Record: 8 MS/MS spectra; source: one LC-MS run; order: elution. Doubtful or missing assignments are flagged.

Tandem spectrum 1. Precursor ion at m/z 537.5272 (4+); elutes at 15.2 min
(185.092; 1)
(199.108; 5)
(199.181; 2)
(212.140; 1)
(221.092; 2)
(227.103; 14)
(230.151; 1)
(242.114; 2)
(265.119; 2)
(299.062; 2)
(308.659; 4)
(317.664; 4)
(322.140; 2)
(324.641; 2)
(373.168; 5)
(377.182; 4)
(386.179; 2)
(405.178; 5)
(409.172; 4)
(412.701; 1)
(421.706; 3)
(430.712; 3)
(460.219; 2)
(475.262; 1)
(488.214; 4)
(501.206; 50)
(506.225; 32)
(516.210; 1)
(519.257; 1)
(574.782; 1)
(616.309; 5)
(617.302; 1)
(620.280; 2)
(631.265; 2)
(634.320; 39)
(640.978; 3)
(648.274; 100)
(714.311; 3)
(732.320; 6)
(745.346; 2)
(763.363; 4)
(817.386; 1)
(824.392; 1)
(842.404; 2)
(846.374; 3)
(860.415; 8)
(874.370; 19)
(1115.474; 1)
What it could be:
  ILSSIEQKEESKGNDENVK (60%)
Ions assigned:
mz,ion
817.386,y14 2+
640.978,y17 3+
199.181,a2

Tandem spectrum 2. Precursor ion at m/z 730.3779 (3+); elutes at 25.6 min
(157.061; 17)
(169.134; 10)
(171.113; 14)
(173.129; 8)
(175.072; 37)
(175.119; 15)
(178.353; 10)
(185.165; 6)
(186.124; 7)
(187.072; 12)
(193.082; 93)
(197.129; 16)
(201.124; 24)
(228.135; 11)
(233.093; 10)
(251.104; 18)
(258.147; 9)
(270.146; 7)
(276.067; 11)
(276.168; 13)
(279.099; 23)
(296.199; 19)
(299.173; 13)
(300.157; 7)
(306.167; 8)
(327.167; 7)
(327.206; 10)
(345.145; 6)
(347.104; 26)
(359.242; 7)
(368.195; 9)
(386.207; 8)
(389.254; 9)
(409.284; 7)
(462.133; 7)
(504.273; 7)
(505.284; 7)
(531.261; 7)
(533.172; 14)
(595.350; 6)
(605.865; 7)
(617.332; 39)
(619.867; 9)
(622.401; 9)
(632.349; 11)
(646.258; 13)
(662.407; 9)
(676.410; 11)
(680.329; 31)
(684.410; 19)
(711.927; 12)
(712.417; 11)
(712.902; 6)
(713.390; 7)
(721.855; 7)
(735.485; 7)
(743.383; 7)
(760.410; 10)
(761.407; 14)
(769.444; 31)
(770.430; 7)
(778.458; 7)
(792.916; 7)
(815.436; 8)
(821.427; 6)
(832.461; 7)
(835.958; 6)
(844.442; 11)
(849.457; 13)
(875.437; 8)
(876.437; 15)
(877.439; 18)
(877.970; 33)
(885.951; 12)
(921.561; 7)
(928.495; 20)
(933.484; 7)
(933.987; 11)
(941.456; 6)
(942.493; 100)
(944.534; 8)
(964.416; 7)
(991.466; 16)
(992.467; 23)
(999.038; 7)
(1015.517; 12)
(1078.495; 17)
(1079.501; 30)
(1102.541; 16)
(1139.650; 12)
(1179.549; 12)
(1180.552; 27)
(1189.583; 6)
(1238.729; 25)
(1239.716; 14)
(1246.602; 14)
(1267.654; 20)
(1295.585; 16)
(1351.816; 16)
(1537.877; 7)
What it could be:
  IGSSSGKPTKPVVIADC[Carbamidomethyl]GEISS (99%)
Ions assigned:
mz,ion
193.082,y2
306.167,y3
1246.602,y12
171.113,b2
258.147,b3
617.332,b7
815.436,b9
1139.650,b12
1238.729,b13
619.867,b13 2+
1351.816,b14
676.410,b14 2+
711.927,b15 2+
1537.877,b16
769.444,b16 2+
849.457,b17 2+
877.970,b18 2+
942.493,b19 2+
999.038,b20 2+
175.072,y2-H2O
327.167,b4-H2O
933.484,b19-H2O 2+
933.987,b19-NH3 2+
296.199,internal PVV
300.157,internal IAD
327.206,internal KPT
347.104,internal ADC[Carbamidomethyl]
409.284,internal PVVI
462.133,internal DC[Carbamidomethyl]GE
595.350,internal PVVIAD
622.401,internal PTKPVV

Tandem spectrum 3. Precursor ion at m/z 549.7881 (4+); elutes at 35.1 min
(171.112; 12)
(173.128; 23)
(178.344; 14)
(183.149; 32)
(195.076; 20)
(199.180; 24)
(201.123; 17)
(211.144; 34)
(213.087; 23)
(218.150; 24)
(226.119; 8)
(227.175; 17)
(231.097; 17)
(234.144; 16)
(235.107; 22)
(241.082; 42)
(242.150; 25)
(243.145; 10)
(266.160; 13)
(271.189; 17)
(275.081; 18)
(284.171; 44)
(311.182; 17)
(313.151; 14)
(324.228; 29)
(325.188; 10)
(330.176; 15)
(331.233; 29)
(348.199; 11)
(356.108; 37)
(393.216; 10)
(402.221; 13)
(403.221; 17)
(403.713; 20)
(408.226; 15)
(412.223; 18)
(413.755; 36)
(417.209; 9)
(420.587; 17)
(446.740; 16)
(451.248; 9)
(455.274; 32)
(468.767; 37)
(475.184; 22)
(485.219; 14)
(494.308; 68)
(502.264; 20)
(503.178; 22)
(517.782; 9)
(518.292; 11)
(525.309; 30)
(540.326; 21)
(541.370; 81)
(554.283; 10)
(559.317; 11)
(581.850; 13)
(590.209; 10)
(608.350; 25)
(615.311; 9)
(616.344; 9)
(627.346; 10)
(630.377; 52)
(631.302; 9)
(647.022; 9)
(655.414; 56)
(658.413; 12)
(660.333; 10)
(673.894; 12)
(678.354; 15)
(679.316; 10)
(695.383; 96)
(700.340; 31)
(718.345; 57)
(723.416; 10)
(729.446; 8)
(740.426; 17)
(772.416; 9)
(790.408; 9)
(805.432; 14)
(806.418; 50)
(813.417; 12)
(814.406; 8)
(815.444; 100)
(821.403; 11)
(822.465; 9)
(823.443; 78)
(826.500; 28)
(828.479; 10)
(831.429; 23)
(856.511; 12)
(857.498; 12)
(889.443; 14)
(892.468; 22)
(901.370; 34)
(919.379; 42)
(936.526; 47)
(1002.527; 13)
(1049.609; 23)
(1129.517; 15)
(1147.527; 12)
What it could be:
  EEDFSNKSPLLLQSNPIHK (99%)
Ions assigned:
mz,ion
284.171,y2
494.308,y4
608.350,y5
695.383,y6
348.199,y6 2+
823.443,y7
412.223,y7 2+
936.526,y8
468.767,y8 2+
1049.609,y9
525.309,y9 2+
581.850,y10 2+
630.377,y11 2+
420.587,y11 3+
673.894,y12 2+
559.317,y15 3+
1147.527,b10
266.160,y2-H2O
678.354,y6-NH3
805.432,y7-H2O
806.418,y7-NH3
403.221,y7-H2O 2+
403.713,y7-NH3 2+
241.082,b2-H2O
356.108,b3-H2O
503.178,b4-H2O
590.209,b5-H2O
919.379,b8-H2O
1129.517,b10-H2O
231.097,a2
324.228,internal PLL
325.188,internal NPI
330.176,internal SNK
417.209,internal SNKS
Apparently also in the isolation window: MKELESIC[Carbamidomethyl]NPIIAK [z=3] - y2 218.150, y3 331.233, y5 541.370, y6 655.414, b6 718.345, y7 815.444, b7 831.429

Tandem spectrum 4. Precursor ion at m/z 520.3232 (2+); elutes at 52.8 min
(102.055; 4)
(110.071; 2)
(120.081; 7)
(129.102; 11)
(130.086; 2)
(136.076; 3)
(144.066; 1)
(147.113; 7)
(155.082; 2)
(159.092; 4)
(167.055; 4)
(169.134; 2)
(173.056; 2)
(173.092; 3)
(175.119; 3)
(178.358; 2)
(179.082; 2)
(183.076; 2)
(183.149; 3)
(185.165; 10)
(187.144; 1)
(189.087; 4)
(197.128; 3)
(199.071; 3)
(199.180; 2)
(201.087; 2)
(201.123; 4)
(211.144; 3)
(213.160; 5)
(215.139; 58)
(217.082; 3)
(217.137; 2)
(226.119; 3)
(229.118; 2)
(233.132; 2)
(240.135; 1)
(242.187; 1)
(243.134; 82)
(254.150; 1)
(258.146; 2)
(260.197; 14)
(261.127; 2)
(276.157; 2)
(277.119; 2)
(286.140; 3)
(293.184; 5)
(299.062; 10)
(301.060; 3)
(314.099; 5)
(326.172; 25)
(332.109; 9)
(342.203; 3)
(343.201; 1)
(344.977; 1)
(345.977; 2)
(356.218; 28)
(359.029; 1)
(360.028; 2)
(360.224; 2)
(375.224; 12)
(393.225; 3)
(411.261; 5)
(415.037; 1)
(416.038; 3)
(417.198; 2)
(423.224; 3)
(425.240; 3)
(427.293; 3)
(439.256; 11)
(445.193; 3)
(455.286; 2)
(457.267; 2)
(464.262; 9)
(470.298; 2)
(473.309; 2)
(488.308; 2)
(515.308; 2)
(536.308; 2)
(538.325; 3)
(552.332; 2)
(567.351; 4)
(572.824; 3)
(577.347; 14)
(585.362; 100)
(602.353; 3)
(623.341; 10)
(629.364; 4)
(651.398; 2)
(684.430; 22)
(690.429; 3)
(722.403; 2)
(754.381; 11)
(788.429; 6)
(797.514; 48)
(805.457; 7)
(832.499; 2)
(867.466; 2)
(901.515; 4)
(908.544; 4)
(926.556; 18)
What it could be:
  IELVPIDLK (99%)
Ions assigned:
mz,ion
147.113,y1
260.197,y2
375.224,y3
488.308,y4
585.362,y5
293.184,y5 2+
684.430,y6
797.514,y7
926.556,y8
243.134,b2
356.218,b3
455.286,b4
129.102,y1-H2O
130.086,y1-NH3
242.187,y2-H2O
470.298,y4-H2O
567.351,y5-H2O
908.544,y8-H2O
215.139,a2
427.293,a4
169.134,internal VP-CO
183.149,internal PI-CO
185.165,internal LV-CO
197.128,internal VP
201.123,internal ID-CO
211.144,internal PI
213.160,internal LV
229.118,internal ID
326.172,internal PID
342.203,internal ELV
425.240,internal VPID
439.256,internal ELVP
102.055,immonium E

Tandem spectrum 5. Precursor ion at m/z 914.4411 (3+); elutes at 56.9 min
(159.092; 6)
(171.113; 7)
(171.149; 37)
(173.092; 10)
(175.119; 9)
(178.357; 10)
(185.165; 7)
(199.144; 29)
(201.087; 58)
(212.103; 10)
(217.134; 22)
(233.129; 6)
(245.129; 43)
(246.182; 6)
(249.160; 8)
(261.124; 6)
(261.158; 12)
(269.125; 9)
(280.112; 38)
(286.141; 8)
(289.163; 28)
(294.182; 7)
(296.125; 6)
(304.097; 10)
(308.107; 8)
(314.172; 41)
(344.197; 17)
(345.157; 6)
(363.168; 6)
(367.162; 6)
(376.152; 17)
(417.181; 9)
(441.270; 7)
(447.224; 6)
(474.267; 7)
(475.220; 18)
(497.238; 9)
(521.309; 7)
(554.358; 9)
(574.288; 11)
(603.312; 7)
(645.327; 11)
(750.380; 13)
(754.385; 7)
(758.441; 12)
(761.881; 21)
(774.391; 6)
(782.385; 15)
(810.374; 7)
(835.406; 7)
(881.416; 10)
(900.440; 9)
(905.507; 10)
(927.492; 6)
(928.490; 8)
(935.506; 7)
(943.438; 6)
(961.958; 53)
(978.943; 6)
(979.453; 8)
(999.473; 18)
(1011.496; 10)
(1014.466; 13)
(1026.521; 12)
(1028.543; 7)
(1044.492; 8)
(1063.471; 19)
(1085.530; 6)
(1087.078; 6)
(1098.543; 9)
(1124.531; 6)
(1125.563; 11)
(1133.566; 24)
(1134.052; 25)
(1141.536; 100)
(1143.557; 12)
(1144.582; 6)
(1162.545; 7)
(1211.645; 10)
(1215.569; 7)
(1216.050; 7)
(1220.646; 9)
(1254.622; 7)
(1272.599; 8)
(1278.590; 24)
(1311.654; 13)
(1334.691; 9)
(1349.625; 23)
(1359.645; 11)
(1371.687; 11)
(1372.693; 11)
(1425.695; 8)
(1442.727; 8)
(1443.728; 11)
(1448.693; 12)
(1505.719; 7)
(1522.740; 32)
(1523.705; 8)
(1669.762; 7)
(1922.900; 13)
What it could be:
  VVIGMDVAASEFYSEDKTYDLNFK (99%)
Ions assigned:
mz,ion
294.182,y2
521.309,y4
261.158,y4 2+
900.440,y7
1028.543,y8
1143.557,y9
1272.599,y10
1359.645,y11
1669.762,y13
835.406,y13 2+
943.438,y15 2+
978.943,y16 2+
1014.466,y17 2+
881.416,y23 3+
199.144,b2
782.385,y6-NH3
1011.496,y8-NH3
1125.563,y9-H2O
1254.622,y10-H2O
1044.492,b19-H2O 2+
1215.569,b22-H2O 2+
1216.050,b22-NH3 2+
171.149,a2
979.453,y16 2+ M+1

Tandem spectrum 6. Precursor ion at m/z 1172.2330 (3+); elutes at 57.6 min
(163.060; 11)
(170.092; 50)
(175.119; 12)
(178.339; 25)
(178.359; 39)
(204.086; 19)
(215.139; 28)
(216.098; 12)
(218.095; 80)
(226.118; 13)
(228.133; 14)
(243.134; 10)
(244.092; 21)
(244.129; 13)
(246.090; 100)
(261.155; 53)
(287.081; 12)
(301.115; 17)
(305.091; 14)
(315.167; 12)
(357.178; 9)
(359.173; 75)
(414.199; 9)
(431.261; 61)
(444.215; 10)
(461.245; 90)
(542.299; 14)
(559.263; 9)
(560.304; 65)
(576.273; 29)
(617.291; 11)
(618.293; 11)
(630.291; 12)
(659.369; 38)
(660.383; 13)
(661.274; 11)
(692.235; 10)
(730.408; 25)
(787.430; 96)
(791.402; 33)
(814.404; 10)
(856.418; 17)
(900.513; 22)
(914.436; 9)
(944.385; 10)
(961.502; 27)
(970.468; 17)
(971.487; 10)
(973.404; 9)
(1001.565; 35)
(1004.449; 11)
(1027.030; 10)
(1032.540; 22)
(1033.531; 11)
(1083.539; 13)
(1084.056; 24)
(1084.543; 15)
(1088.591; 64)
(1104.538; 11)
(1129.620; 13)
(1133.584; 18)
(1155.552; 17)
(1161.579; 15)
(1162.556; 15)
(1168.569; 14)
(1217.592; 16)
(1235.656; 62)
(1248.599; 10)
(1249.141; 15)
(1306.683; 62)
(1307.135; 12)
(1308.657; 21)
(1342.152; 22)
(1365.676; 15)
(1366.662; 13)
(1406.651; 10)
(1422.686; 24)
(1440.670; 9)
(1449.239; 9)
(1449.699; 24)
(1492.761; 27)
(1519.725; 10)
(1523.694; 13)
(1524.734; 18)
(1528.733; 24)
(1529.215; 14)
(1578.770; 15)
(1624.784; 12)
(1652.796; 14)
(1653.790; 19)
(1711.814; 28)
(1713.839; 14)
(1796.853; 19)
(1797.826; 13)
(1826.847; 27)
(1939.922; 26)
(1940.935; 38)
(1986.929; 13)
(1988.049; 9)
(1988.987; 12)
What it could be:
  NMITGTSQADC[Carbamidomethyl]AVLIIDSTTGGFEAGISKDGQTR (99%)
Ions assigned:
mz,ion
175.119,y1
461.245,y4
576.273,y5
791.402,y7
961.502,y9
1032.540,y10
1161.579,y11
1308.657,y12
1365.676,y13
1422.686,y14
1624.784,y16
1711.814,y17
856.418,y17 2+
1826.847,y18
1939.922,y19
970.468,y19 2+
1027.030,y20 2+
1083.539,y21 2+
1248.599,y24 2+
1578.770,y31 2+
246.090,b2
359.173,b3
618.293,b6
444.215,y4-NH3
1440.670,y28-NH3 2+
1519.725,y30-NH3 2+
218.095,a2
216.098,internal TGG
1940.935,y19 M+1
Apparently also in the isolation window: DQGSC[Carbamidomethyl]GSC[Carbamidomethyl]WAFSTIGAVEGINK [z=2] - b2 244.092, y2 261.155, b3 301.115, y4 431.261, y5 560.304, y6 659.369, y7 730.408, y8 787.430, y9 900.513, y10 1001.565, y11 1088.591, y12 1235.656, y15 1652.796, y17 1796.853

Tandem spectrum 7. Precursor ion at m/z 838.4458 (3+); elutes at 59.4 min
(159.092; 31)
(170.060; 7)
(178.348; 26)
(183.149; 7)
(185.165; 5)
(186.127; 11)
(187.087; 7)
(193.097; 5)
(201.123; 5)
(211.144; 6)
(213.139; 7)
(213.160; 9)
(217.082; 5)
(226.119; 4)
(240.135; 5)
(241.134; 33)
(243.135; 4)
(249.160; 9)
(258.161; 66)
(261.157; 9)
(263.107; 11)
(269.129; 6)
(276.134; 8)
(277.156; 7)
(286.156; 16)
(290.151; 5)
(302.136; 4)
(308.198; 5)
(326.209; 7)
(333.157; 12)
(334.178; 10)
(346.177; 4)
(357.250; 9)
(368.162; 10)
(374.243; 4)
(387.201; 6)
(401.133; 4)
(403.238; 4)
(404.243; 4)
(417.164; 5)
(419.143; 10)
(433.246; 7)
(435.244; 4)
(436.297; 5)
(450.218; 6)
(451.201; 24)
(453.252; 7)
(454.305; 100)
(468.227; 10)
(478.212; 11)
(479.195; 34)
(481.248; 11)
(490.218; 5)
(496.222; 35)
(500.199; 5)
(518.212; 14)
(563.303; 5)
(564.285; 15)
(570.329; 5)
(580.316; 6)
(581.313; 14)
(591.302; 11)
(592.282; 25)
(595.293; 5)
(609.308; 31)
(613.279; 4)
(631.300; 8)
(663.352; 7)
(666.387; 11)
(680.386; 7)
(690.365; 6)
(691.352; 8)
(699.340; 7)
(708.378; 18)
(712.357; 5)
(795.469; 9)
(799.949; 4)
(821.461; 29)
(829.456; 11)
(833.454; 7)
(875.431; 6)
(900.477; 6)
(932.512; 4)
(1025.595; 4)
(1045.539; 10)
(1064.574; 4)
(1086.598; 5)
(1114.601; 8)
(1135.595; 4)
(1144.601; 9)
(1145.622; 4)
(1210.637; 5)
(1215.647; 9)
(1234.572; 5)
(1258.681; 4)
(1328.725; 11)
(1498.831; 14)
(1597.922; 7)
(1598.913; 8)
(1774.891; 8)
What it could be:
  WVTDSDVIVGILEEKYPDPPLK (90%)
Ions assigned:
mz,ion
357.250,y3
454.305,y4
666.387,y6
829.456,y7
1086.598,y9
1215.647,y10
1328.725,y11
1498.831,y13
1597.922,y14
1114.601,y20 2+
286.156,b2
387.201,b3
436.297,y4-H2O
258.161,a2
302.136,internal SDV
308.198,internal PPL
417.164,internal DSDV
419.143,internal TDSD
159.092,immonium W
1598.913,y14 M+1

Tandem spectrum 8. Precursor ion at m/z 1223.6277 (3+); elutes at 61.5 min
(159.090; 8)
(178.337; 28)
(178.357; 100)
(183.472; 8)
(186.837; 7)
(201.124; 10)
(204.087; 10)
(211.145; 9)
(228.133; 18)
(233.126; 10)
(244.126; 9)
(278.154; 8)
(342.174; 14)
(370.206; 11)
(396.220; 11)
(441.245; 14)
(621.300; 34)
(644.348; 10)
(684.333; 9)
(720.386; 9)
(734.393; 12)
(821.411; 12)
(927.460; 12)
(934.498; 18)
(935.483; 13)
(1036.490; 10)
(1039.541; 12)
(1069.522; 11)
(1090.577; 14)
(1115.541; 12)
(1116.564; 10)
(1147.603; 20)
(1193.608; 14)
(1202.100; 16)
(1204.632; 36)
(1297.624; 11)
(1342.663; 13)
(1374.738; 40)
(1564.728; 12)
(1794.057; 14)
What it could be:
  INNVALGC[Carbamidomethyl]GHDNEGLFTGAAGLLGLGGGVLSITNQMK (90%)
Ions assigned:
mz,ion
278.154,y2
621.300,y5
734.393,y6
821.411,y7
934.498,y8
1090.577,y10
1147.603,y11
1204.632,y12
1374.738,y14
228.133,b2
342.174,b3
441.245,b4
1036.490,b10
1564.728,b15
201.124,internal LS

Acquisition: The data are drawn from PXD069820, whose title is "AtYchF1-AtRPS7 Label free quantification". This one is from Arabidopsis thaliana. Sample details: material: whole seedlings; time: 11 days old. Digestion protease: trypsin. Which instrument and fragmentation? Orbitrap Fusion Lumos and HCD.